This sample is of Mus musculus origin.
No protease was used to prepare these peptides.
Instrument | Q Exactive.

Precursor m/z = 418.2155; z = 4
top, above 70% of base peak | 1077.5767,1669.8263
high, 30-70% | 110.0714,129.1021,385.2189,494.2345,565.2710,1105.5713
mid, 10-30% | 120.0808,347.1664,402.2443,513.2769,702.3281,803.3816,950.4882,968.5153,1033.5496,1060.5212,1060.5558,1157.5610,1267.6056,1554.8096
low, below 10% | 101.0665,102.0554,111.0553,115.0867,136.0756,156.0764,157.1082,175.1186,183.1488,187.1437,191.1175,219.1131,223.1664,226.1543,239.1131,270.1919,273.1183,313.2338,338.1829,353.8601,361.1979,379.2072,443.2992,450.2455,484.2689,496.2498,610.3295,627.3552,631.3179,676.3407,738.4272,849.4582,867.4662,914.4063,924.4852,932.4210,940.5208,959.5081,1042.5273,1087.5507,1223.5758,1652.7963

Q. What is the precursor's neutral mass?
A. First m/z − 1.00728, then × 4: 1668.833 Da.

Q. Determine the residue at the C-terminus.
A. That is aspartate (D).

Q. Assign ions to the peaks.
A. 102.0554 [Imm-E], 110.0714 [Imm-H], 120.0808 [Imm-F], 191.1175 [internal-AF-CO], 219.1131 [internal-AF], 226.1543 [internal-PK], 239.1131 [internal-TH], 270.1919 [b2], 273.1183 [y2-NH3], 347.1664 [y3], 361.1979 [internal-FGR], 385.2189 [b3], 494.2345 [y4], 496.2498 [b4-NH3], 513.2769 [b4], 565.2710 [y5], 610.3295 [b5], 702.3281 [y6], 738.4272 [b6], 803.3816 [y7], 849.4582 [b7-H2O], 867.4662 [b7], 914.4063 [y8-H2O], 932.4210 [y8], 940.5208 [a8], 968.5153 [b8], 1060.5212 [y9], 1077.5767 [a9], 1105.5713 [b9], 1157.5610 [y10], 1267.6056 [y11-H2O], 1669.8263 [parent]

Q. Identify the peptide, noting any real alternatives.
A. RIDQPKETHAFGRD
Probability: 0.99

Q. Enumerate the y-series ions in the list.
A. y3, y4, y5, y6, y7, y8, y9 and y10.

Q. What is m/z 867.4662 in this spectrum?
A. The identity of the m/z 867.4662 peak is b7: the first 7 residues (RIDQPKE), charge 1+.

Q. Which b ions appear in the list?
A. b2, b3, b4, b5, b6, b7, b8 and b9.